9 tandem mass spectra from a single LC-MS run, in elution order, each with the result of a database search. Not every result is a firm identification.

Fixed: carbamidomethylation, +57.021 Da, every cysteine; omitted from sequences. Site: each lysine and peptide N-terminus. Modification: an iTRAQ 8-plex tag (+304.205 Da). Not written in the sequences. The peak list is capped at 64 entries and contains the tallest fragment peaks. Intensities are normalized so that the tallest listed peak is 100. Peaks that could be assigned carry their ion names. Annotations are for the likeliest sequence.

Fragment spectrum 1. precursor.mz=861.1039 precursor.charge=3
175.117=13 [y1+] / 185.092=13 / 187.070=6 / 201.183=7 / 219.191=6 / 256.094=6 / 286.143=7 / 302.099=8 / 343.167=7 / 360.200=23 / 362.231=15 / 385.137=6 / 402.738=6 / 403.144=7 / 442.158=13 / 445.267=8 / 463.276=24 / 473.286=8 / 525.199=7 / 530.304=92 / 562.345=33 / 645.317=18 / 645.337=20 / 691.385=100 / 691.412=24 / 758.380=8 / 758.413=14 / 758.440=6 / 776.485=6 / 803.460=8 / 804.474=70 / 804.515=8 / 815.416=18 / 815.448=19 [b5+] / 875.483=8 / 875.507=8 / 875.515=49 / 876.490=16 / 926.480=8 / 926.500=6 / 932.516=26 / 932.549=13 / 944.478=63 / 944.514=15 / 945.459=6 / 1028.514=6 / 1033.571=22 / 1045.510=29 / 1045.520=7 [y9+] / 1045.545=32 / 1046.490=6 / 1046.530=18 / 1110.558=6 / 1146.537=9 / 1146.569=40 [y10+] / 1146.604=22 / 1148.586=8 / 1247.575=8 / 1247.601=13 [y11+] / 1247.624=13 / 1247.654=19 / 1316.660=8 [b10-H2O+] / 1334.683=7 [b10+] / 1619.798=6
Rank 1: NGPLEYVAGETTVIEEIDGDR
Assignment confidence: highly likely
Mods: only the fixed ones; Molecular formula: C104[13C]7H177N28[15N]O41; Precursor error: +1.4 ppm; Residues the ladder does not order: N1-E5, Y6-E10, V13-D20

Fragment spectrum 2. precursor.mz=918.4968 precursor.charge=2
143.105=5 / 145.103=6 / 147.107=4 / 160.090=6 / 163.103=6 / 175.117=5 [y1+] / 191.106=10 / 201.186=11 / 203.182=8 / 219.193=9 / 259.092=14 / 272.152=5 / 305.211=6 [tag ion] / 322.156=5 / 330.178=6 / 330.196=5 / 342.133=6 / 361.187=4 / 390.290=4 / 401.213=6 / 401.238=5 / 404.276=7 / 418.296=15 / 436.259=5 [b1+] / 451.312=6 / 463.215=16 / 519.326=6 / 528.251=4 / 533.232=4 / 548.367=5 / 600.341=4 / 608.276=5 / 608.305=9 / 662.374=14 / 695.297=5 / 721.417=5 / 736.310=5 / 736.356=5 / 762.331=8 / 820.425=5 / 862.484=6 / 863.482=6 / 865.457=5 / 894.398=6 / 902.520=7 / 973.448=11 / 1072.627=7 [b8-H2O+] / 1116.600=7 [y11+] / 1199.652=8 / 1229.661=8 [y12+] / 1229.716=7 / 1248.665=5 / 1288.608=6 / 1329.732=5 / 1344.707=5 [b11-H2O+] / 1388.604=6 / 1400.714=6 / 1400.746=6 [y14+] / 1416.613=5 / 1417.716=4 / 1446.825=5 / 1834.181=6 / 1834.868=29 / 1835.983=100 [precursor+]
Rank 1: MGNIGVLTGTNGEIR
Assignment confidence: less likely
Also possible: MGNIGVLTGSQGEIR (less likely)
More than one peptide fits the precursor and some of the fragments.

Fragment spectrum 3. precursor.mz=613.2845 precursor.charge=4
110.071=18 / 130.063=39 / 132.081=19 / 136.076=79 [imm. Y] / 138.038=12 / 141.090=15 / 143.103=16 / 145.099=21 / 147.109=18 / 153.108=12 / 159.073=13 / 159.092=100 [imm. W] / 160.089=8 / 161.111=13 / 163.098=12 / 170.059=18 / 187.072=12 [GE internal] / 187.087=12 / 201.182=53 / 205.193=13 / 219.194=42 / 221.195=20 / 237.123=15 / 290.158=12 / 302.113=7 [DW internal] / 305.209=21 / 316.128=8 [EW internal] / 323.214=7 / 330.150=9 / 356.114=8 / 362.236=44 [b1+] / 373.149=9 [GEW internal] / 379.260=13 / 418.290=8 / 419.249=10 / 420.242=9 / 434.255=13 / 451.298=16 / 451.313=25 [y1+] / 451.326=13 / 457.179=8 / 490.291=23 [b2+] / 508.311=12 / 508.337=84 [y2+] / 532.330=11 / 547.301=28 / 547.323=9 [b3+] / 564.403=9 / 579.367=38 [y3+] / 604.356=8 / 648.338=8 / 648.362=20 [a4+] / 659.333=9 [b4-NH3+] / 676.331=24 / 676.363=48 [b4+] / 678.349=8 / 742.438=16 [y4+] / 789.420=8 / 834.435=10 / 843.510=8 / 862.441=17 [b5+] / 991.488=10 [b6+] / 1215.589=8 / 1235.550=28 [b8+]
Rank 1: GQGEWEEDWGETYAGK
Assignment confidence: almost certain
Mods: only the fixed ones; Molecular formula: C95[13C]14H156N26[15N]2O36; Precursor error: -22.8 ppm; Residues the ladder does not order: E7-D8, W9-T12

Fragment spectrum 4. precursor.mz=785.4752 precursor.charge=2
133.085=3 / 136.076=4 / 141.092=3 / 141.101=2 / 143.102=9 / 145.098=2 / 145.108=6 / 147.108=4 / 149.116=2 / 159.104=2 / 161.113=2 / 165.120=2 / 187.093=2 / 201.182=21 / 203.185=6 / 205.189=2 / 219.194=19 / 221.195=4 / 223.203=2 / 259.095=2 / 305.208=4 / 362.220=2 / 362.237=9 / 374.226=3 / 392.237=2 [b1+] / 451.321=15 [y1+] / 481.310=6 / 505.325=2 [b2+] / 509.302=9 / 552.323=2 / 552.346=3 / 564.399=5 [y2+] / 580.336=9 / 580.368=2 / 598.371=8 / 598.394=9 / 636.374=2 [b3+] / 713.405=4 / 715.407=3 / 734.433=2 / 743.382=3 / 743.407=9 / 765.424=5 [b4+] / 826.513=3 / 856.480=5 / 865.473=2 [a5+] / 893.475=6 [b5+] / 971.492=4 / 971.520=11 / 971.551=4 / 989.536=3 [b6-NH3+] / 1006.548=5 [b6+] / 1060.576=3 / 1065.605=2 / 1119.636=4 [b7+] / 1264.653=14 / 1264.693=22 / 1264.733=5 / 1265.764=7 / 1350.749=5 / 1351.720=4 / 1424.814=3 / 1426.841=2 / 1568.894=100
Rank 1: SLMEQILK
Assignment confidence: highly likely
Mods: only the fixed ones; Molecular formula: C56[13C]14H124N16[15N]2O19S; Precursor error: -4.0 ppm; Residues the ladder does not order: none

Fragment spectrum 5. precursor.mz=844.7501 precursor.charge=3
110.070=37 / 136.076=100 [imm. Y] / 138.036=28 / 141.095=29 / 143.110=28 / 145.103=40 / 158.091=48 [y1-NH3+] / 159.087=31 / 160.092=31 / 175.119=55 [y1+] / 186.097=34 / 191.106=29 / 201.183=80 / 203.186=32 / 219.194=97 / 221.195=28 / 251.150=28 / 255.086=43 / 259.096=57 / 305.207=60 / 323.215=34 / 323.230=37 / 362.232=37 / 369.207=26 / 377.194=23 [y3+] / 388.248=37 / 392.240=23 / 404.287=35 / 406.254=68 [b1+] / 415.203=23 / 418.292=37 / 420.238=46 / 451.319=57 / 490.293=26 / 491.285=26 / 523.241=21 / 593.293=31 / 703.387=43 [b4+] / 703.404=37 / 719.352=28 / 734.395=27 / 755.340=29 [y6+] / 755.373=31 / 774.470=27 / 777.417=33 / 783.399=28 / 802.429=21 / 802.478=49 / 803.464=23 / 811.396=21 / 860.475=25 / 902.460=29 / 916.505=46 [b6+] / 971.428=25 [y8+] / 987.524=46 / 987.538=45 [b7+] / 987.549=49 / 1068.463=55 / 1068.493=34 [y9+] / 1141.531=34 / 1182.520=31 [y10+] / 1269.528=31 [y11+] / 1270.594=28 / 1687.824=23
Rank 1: TPAEVNAYLSNPSEYTNAMR
Assignment confidence: almost certain
Mods: only the fixed ones; Molecular formula: C102[13C]7H170N29[15N]O37S; Precursor error: +0.6 ppm; Residues the ladder does not order: P2-E4, V5-N6, Y8-L9, S13-E14, Y15-N17, A18-M19

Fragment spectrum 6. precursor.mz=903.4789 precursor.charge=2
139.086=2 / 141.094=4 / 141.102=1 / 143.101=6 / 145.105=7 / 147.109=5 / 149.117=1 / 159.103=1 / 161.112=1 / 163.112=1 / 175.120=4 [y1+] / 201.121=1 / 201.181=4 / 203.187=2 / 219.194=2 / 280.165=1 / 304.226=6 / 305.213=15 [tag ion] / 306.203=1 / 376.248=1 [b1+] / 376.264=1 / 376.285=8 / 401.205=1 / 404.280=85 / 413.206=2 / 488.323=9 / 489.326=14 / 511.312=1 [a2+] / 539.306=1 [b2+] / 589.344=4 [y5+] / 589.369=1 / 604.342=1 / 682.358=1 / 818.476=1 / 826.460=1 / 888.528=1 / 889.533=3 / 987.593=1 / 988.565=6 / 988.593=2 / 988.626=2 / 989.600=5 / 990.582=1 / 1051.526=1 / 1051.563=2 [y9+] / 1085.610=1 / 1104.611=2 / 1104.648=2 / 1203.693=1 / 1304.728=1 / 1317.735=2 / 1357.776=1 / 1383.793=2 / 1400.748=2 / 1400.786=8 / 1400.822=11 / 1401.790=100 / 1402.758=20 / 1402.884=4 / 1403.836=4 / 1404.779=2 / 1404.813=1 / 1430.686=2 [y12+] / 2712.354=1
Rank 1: AYTDYALDMGLIR
Assignment confidence: highly likely
Mods: only the fixed ones; Molecular formula: C74[13C]7H128N19[15N]O24S; Precursor error: +5.3 ppm; Residues the ladder does not order: T3-D4, Y5-D8, M9-I12

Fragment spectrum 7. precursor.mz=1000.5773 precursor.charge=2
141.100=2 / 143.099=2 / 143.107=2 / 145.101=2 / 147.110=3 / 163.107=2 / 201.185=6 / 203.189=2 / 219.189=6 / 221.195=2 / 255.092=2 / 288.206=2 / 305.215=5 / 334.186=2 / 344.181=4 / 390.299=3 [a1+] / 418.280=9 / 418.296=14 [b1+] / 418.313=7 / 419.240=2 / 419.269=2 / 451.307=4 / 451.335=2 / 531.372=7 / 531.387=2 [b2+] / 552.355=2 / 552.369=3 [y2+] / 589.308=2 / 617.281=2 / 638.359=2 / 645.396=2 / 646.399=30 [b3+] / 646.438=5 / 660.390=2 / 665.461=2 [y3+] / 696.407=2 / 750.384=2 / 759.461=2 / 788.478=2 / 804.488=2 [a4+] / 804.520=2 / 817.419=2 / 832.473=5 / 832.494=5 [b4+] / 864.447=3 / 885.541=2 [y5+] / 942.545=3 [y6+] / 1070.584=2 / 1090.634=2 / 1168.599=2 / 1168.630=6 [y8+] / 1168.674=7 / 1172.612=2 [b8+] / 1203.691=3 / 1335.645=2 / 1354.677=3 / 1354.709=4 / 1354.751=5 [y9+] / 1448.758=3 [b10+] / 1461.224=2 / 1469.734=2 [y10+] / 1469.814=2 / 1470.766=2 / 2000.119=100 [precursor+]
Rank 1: LIDWPEGGYLTK
Assignment confidence: almost certain
Mods: only the fixed ones; Molecular formula: C80[13C]14H146N20[15N]2O25; Precursor error: +8.0 ppm; Residues the ladder does not order: P5-E6, T11-K12

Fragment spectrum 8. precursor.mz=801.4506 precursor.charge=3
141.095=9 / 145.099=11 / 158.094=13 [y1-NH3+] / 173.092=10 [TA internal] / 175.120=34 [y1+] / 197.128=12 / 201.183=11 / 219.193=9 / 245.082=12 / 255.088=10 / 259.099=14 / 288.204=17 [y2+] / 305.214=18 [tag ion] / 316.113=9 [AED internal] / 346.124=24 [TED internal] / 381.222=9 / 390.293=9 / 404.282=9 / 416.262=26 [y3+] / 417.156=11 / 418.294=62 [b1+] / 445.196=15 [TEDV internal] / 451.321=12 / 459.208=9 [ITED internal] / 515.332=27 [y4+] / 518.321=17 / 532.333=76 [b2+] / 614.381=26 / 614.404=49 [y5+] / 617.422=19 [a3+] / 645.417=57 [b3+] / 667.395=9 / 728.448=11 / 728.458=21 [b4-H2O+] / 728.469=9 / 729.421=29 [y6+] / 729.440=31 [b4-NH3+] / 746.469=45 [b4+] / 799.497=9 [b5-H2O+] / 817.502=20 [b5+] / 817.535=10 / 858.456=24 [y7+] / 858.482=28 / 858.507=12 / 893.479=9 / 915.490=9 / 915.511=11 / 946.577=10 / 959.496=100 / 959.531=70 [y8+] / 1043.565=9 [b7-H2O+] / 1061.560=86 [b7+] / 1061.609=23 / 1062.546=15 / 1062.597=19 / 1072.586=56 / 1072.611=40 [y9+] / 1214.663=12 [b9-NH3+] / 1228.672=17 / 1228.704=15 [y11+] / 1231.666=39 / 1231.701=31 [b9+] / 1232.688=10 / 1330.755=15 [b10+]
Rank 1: INITAEDLGVITEDVVQLR
Assignment confidence: almost certain
Mods: only the fixed ones; Molecular formula: C98[13C]7H180N27[15N]O35; Precursor error: -3.0 ppm; Residues the ladder does not order: E6-D7

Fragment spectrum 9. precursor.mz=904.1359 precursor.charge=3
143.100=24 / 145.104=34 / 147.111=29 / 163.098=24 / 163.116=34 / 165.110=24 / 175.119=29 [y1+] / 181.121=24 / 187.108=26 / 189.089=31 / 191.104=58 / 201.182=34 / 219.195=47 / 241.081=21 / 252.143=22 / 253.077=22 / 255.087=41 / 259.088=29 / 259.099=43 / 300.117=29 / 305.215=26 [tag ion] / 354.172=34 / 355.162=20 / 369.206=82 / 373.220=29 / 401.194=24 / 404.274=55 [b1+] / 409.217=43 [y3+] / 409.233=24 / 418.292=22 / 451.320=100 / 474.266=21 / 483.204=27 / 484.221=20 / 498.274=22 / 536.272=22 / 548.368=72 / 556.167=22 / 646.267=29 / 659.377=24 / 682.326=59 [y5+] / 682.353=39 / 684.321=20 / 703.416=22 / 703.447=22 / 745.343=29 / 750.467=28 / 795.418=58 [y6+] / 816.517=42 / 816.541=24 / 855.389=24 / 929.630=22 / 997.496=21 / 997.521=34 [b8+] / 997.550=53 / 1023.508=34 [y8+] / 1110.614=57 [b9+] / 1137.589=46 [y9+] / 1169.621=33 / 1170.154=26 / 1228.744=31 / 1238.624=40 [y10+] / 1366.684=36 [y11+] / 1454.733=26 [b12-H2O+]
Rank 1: VGFSGSTGLFSQTNDILSWSFR
Assignment confidence: almost certain
Mods: only the fixed ones; Molecular formula: C116[13C]7H184N31[15N]O37; Precursor error: +5.7 ppm; Residues the ladder does not order: G2-G8, F10-S11, D15-I16, S18-W19, S20-F21

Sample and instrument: This one is from Arachis hypogaea. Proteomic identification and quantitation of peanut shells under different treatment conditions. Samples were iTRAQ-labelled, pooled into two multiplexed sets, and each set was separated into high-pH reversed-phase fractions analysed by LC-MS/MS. Conditions of this sample: run type: fraction series; material: shell; extract: high-pH reversed-phase peptide fraction; itraq channels: mixed treatment conditions. Proteins were proteolysed with trypsin. Instrument of acquisition: TripleTOF 5600.